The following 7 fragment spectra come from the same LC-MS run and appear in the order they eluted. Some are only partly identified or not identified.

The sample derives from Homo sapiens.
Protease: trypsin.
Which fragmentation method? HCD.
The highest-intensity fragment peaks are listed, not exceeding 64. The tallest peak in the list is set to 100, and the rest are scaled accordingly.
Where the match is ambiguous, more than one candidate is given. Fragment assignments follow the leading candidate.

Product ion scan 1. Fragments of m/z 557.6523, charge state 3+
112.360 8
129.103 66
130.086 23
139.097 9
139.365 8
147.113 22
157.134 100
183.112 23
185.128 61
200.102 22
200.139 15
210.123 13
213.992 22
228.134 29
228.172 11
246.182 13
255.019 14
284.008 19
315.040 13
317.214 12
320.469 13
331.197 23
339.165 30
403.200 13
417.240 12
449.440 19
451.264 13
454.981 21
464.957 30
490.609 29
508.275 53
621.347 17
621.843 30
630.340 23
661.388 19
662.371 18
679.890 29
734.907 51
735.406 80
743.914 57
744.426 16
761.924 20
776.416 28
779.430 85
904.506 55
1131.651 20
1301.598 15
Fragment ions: y1-H2O (129.103), y1-NH3 (130.086), y1 (147.113), a2 (157.134), b2 (185.128), int. AQ (200.102), int. QV-CO (200.139), int. QV (228.134), y2-H2O (228.172), y2 (246.182), y3 (317.214), y6++ (331.197), y9-NH3++ (508.275), y11-H2O++ (621.347), y11-NH3++ (621.843), y11++ (630.340), y6 (661.388), y12++ (679.890), y13-H2O++ (734.907), y13-NH3++ (735.406), y13++ (743.914), y7 (776.416), y14++ (779.430), y8 (904.506), y10 (1131.651)
Proposed sequence: LAQVQVQKDSKEAVK
Posterior probability: 0.99
Lower-ranked matches: none

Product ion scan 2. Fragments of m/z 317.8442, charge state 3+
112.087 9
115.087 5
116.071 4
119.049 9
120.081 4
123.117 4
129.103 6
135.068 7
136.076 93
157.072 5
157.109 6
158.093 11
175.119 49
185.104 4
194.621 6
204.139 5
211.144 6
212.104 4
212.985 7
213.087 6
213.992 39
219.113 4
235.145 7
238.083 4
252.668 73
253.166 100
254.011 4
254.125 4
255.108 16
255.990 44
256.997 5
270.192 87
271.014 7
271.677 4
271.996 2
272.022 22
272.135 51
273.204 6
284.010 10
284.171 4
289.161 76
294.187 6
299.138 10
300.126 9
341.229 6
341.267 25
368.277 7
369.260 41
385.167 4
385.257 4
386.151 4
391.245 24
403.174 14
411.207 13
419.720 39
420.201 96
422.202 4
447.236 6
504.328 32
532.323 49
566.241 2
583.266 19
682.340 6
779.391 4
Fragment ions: imm R-NH3 (112.087), imm Y (136.076), y1-H2O (157.109), y1-NH3 (158.093), y1 (175.119), b2-NH3 (253.166), b2 (270.192), y2-NH3 (272.135), y2 (289.161), a3 (341.267), b3 (369.260), y3-NH3 (403.174), y6-NH3++ (411.207), y6++ (419.720), y3 (420.201), a4 (504.328), b4 (532.323), y4-NH3 (566.241), y4 (583.266), y5 (682.340)
Proposed sequence: IRVYMNR
Posterior probability: 0.99
Lower-ranked matches: none

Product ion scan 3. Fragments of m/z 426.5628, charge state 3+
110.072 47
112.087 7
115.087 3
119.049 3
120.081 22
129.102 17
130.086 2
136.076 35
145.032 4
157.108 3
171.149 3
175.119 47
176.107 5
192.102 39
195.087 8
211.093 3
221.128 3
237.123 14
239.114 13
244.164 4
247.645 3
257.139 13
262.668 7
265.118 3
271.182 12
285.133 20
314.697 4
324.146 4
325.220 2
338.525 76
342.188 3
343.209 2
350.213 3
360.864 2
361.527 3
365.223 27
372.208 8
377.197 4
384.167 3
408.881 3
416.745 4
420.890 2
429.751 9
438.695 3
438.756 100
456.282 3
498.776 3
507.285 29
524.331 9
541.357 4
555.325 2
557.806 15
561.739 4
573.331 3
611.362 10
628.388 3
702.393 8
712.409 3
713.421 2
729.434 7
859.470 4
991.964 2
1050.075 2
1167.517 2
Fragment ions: imm H (110.072), imm R-NH3 (112.087), imm F (120.081), imm Y (136.076), y1-H2O (157.108), y1 (175.119), a2 (237.123), int. TH (239.114), int. HF-CO (257.139), y4-NH3++ (262.668), b2 (265.118), y4++ (271.182), int. HF (285.133), y5++ (314.697), y8+++ (338.525), y6++ (365.223), y9+++ (372.208), b3-H2O (384.167), prec-NH3+++ (420.890), y7-H2O++ (429.751), y7++ (438.756), y8-NH3++ (498.776), y8++ (507.285), y4-NH3 (524.331), y4 (541.357), y9++ (557.806), y5-NH3 (611.362), y5 (628.388), y6-NH3 (712.409), y6 (729.434), y7-NH3 (859.470)
Proposed sequence: YTHFTSPIRR
Posterior probability: 0.99
Lower-ranked matches: none

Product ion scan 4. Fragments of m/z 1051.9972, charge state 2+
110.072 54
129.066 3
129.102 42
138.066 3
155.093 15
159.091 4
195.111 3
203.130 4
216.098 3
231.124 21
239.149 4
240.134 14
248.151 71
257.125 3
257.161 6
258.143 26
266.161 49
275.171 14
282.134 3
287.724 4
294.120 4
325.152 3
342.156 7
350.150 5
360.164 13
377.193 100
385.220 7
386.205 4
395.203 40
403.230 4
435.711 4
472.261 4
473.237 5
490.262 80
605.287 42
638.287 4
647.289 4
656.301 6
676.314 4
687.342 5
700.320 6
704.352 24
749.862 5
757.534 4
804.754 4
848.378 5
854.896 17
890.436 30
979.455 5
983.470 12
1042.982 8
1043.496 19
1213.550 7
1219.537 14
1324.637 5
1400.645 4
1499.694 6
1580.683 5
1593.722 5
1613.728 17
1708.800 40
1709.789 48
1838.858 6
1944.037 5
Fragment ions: imm H (110.072), y1-H2O (129.102), imm W (159.091), int. SQ (216.098), b2-H2O (248.151), int. QQ (257.125), y2-H2O (257.161), y2-NH3 (258.143), b2 (266.161), y2 (275.171), int. YW (350.150), b3-H2O (377.193), y3-H2O (385.220), y3-NH3 (386.205), b3 (395.203), y3 (403.230), y4-NH3 (473.237), y4 (490.262), y5 (605.287), b7-NH3 (676.314), b14++ (700.320), y6 (704.352), b15++ (749.862), y17++ (854.896), y7 (890.436), y19++ (983.470), prec-H2O++ (1042.982), prec-NH3++ (1043.496), b13 (1213.550), y16-H2O (1593.722), b16 (1613.728), y17 (1708.800), y17 M+1 (1709.789)
Proposed sequence: HKEPGSGSGGGVYWVDSQQK
Posterior probability: 0.90
Lower-ranked matches: none

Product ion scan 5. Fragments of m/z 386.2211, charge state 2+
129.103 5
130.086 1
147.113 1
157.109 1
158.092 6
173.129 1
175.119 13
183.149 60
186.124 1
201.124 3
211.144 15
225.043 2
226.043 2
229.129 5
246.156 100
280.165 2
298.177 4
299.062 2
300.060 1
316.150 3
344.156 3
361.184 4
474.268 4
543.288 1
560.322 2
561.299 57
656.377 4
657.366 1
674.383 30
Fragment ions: y1-H2O (157.109), y1-NH3 (158.092), int. LS-CO (173.129), y1 (175.119), a2 (183.149), int. LS (201.124), b2 (211.144), y2-NH3 (229.129), y2 (246.156), b3-H2O (280.165), b3 (298.177), int. SLN(+0.98) (316.150), y3-NH3 (344.156), y3 (361.184), y4 (474.268), y5-H2O (543.288), y5 (561.299), y6-H2O (656.377), y6 (674.383)
Proposed sequence: PLSLN(+0.98)AR
Posterior probability: 0.98
Lower-ranked matches: none

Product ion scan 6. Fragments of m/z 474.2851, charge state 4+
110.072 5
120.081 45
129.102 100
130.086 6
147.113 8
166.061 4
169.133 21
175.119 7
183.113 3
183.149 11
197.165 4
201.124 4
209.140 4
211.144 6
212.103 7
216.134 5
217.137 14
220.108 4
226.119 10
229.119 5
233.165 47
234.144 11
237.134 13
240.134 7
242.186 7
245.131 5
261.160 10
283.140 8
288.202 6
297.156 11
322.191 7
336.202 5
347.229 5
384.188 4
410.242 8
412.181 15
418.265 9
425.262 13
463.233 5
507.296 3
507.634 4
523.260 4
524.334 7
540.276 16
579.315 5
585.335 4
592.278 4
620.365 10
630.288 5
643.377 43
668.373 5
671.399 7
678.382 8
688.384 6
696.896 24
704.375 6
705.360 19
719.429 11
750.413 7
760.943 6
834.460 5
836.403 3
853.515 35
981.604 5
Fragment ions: imm F (120.081), y1-H2O (129.102), y1-NH3 (130.086), y1 (147.113), y4-NH3++ (201.124), y2-H2O (216.134), a2 (233.165), y2 (234.144), b2 (261.160), int. PQA (297.156), y6++ (322.191), y3 (347.229), int. LPQA (410.242), int. PN(+0.98)AQ (412.181), y4 (418.265), int. PLPQA (507.296), y14+++ (507.634), int. PN(+0.98)AQK (540.276), y6 (643.377), y13-NH3++ (688.384), y13++ (696.896), y14++ (760.943), y8 (853.515), y9 (981.604)
Proposed sequence: IFIKPN(+0.98)AQKPLPQALSK
Posterior probability: 0.65
Lower-ranked matches: IFIKPNAQ(+0.98)KPLPQALSK, 0.30
Same sequence; the site is what is uncertain.

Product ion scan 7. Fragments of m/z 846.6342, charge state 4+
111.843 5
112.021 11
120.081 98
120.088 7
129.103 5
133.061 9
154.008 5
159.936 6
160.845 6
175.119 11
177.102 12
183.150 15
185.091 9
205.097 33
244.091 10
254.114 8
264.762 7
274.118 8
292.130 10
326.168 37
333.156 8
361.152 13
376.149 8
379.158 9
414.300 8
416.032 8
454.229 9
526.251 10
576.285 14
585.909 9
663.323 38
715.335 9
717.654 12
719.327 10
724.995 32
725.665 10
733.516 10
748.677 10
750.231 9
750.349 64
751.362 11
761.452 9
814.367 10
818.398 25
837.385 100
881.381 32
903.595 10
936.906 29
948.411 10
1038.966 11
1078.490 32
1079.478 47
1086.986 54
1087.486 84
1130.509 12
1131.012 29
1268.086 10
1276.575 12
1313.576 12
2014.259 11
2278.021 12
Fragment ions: imm F (120.081), y1 (175.119), a2 (177.102), int. SP (185.091), b2 (205.097), int. DQ (244.091), b3-H2O (274.118), b3 (292.130), int. PLD (326.168), b4-H2O (361.152), b4 (379.158), int. PLDQ (454.229), y4 (576.285), y5 (663.323), y19+++ (724.995), y6 (750.349), b8-H2O (814.367), y7 (837.385), y15++ (881.381), y16-NH3++ (936.906), y8-NH3 (948.411), y19-NH3++ (1078.490), y9 (1079.478), y19++ (1086.986), y19++ M+1 (1087.486), y20++ (1130.509), y20++ M+1 (1131.012), y11 (1313.576)
Proposed sequence: FGSSPLDQSGFSPSVQSHSHSFNQSSSSQWR as its M+1 isotope
Posterior probability: 0.90
Lower-ranked matches: none